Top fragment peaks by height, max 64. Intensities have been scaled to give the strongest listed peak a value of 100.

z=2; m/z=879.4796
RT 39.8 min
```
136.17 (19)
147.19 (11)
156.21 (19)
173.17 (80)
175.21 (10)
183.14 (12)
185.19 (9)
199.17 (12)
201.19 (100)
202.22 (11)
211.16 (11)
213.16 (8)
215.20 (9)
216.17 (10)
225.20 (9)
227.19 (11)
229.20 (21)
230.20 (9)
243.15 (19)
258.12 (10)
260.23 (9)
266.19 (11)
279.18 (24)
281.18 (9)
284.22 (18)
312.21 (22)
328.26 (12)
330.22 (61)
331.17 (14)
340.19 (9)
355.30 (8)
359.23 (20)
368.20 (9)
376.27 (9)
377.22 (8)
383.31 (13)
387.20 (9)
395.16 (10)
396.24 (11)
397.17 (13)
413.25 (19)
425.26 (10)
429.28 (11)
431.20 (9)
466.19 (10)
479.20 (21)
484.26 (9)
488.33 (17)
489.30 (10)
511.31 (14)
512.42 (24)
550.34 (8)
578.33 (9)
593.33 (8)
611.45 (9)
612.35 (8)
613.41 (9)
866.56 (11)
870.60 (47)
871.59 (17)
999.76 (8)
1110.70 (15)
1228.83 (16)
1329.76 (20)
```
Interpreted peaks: 147.19 y1 | 260.23 y2 | 359.23 y3 | 488.33 y4 | 999.76 y9 | 1228.83 y11 | 1329.76 y12 | 201.19 b2 | 330.22 b3 | 429.28 b4 | 1110.70 y10-NH3 | 183.14 b2-H2O | 312.21 b3-H2O | 613.41 b6-H2O | 173.17 a2
Candidate peptides:
- SLEVTTQEPSVVEVLK [99%]
Elemental formula: C77H132N18O28
Calculated mass: 1756.9458 Da
Error: -0.7 ppm
Share of listed intensity explained: 40%
Bond coverage: 9 of 15
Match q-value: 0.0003
Source protein: Uncharacterized protein LOC551356 isoform X1 (LOC551356, A0A7M7MXR6)
Location: 15680-15695
Taxon: Apis mellifera
Measured neutral mass: 1756.945 Da

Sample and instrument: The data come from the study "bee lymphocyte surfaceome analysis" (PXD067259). Species: Apis mellifera. Sample details: material: hemocytes; extract: cell-surface tryptic shaving peptides. Enzymatic digestion was performed using trypsin. The spectra come from Orbitrap Exploris 240, and fragmentation was by HCD. The fragment scans are low resolution (about ±0.5 m/z).